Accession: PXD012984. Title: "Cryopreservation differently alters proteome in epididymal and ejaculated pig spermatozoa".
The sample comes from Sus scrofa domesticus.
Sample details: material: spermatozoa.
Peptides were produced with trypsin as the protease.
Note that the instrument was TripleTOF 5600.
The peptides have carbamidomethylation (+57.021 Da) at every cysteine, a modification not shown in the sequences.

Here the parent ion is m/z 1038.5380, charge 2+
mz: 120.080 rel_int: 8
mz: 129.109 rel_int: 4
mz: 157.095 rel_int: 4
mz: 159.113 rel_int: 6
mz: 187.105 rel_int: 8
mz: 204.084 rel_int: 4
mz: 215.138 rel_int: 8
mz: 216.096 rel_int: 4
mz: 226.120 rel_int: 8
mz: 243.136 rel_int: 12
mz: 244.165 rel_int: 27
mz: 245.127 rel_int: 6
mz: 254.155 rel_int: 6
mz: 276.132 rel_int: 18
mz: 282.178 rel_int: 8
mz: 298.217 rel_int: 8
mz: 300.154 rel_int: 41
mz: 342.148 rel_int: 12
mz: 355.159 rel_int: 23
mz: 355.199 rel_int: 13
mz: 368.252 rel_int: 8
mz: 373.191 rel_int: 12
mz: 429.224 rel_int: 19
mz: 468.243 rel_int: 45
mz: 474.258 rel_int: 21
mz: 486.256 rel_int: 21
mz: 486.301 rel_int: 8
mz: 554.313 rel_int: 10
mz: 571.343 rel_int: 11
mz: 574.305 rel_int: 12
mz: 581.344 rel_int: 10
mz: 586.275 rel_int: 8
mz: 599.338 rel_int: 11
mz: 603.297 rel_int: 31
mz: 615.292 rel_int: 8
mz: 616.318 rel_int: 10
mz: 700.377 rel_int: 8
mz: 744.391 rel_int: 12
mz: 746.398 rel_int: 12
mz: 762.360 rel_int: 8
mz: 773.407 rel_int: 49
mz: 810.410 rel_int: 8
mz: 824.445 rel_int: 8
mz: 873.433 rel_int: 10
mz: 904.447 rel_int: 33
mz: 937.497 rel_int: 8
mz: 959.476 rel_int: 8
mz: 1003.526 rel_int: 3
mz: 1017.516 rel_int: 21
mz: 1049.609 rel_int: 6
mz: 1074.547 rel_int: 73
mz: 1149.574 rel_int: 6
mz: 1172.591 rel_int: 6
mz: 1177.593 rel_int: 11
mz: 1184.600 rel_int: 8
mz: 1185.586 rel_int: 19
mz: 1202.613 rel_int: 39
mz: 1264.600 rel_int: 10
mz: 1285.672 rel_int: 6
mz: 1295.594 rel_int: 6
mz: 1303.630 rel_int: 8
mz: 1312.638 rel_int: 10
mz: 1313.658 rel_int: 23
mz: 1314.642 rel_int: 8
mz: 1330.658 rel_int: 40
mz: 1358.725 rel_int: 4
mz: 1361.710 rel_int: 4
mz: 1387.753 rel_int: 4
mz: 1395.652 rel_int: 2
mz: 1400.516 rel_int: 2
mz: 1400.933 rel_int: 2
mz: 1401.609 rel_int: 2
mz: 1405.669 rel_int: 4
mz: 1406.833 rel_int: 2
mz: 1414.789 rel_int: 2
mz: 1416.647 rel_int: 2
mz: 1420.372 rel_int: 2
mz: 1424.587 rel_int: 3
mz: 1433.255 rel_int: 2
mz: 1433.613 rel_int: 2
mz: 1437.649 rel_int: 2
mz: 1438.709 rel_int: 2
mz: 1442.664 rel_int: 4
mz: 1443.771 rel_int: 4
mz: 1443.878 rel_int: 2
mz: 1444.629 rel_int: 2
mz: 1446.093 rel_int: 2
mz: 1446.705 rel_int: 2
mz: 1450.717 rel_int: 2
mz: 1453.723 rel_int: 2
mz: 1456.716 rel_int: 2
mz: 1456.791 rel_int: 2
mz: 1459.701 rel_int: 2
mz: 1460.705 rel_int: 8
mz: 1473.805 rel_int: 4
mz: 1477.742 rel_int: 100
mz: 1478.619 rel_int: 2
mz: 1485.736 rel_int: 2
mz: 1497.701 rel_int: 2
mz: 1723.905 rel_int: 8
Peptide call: SVIEGLFQQGLMGIETEPK, 0.99
Modifications: none
Calculated monoisotopic mass: 2075.0609 Da
Precursor mass error: +0.3 ppm
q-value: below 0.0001
Measured neutral mass: 2075.061 Da
Fragment annotation: 1477.742 = y13 | 1074.547 = y10 | 773.407 = y7 | 468.243 = b5-H2O | 300.154 = int(IEG) | 1330.658 = y12 | 1202.613 = y11 | 904.447 = y8 | 603.297 = y5 | 244.165 = y2 | 1313.658 = y12-NH3 | 474.258 = y4 | 1017.516 = y9 | 486.256 = b5 | 1185.586 = y11-NH3 | 276.132 = int(FQ) | 355.199 = y3-H2O | 746.398 = b7 | 599.338 = b6 | 571.343 = a6 | 1312.638 = y12-H2O | 120.080 = immonium F | 187.105 = b2 | 282.178 = b3-H2O | 586.275 = y5-NH3 | 1184.600 = y11-H2O | 1460.705 = y13-NH3 | 159.113 = a2 | 1285.672 = b12-H2O | 1473.805 = b14 | 1459.701 = y13-H2O